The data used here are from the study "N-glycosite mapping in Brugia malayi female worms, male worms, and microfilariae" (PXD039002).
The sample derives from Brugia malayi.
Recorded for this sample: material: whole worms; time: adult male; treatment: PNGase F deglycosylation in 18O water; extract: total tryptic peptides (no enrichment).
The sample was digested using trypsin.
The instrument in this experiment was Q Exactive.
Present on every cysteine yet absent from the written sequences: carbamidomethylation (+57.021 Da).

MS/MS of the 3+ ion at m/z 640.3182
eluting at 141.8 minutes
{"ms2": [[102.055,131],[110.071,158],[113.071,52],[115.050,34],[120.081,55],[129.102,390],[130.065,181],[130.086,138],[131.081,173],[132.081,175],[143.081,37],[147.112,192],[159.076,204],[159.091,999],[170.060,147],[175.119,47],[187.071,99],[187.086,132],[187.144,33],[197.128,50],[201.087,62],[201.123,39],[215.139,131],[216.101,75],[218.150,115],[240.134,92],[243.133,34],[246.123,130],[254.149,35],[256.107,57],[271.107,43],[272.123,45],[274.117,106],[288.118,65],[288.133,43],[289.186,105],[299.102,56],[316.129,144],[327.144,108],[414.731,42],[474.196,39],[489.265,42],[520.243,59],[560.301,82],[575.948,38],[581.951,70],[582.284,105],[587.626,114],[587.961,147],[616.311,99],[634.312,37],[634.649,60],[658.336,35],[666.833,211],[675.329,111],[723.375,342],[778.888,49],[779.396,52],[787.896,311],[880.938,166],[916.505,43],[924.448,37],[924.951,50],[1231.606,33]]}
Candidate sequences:
1) ASWELTGEEKLDAAEAAK | secure, 99%
Modifications: none | Formula: C83H131N21O31 | Calculated monoisotopic mass: 1917.9320 Da | Precursor error: +0.4 ppm | Explained intensity: 78% | Stretches of unproven order: G7-E9, K10-L11, A14-E15
Annotated peaks:
102.055,imm. E
129.102,y1-H2O
130.086,y1-NH3
131.081,a2
143.081,internal AA
147.112,y1
159.076,b2
159.091,imm. W
187.071,internal GE
187.144,internal LT-CO
197.128,internal LT-H2O
201.087,internal AE
201.123,y2-NH3
215.139,internal LT
218.150,y2
243.133,internal EL
246.123,internal SW-CO
256.107,internal SW-H2O
272.123,internal AAE
274.117,internal SW
288.118,internal TGE
288.133,internal WE-CO
289.186,y3
316.129,internal WE
327.144,b3-H2O
474.196,b4
489.265,y5
560.301,y6
587.626,y16+++
587.961,y16+++ isotope
616.311,y12++
634.312,parent-H2O+++
634.649,parent-H2O+++ isotope
666.833,y13++
675.329,y7
723.375,y14++
778.888,y15-H2O++
779.396,y15-H2O++ isotope
787.896,y15++
880.938,y16++
916.505,y9
924.448,y17++
924.951,y17++ isotope
1231.606,y12